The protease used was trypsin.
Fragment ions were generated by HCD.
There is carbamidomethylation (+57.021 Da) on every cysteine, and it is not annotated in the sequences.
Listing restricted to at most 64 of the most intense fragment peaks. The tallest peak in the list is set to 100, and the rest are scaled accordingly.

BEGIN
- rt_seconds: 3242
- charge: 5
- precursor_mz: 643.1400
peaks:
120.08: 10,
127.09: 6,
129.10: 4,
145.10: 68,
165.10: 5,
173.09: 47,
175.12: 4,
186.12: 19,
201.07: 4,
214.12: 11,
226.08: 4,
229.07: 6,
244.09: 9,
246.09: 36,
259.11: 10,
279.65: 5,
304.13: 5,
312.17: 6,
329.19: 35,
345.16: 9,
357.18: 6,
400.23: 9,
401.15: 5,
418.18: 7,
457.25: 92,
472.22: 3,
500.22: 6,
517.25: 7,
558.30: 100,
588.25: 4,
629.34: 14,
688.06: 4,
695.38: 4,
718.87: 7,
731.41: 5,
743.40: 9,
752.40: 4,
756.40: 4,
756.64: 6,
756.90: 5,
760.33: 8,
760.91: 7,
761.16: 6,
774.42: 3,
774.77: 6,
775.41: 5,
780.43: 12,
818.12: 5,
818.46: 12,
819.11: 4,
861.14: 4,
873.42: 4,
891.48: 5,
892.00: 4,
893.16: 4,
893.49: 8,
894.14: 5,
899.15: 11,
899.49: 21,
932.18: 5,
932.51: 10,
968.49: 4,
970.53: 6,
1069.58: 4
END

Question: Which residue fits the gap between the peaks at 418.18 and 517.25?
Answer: The gap amounts to 99.07; the matching residue is valine (V) at residue mass 99.07.

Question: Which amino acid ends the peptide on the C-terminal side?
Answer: Arginine, i.e. R.

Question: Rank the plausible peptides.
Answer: TAMNVNEIFMAIAKKLPKNEPQNATGAPGR (confidence 99%)

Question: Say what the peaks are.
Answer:
F immonium	120.08
a_2	145.10
y_3 2+	165.10
b_2	173.09
y_1	175.12
internal-NV-CO	186.12
internal-NV	214.12
internal-NE-H2O	226.08
internal-NE	244.09
internal-MN	246.09
y_6 2+	279.65
b_3	304.13
y_3-NH3	312.17
y_3	329.19
internal-MNV	345.16
internal-NEI	357.18
y_4	400.23
b_4-NH3	401.15
b_4	418.18
y_5	457.25
b_5-NH3	500.22
b_5	517.25
y_6	558.30
y_7	629.34
y_14 2+	718.87
y_21 3+	731.41
b_7	760.33
y_15 2+	775.41
y_22 3+	780.43
y_23 3+	818.12
y_23 3+ M+1	818.46
y_24 3+	861.14
b_8	873.42
y_25 3+	899.15
y_25 3+ M+1	899.49
y_26 3+	932.18
y_10	968.49

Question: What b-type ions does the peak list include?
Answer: b2, b3, b4, b5, b7 and b8.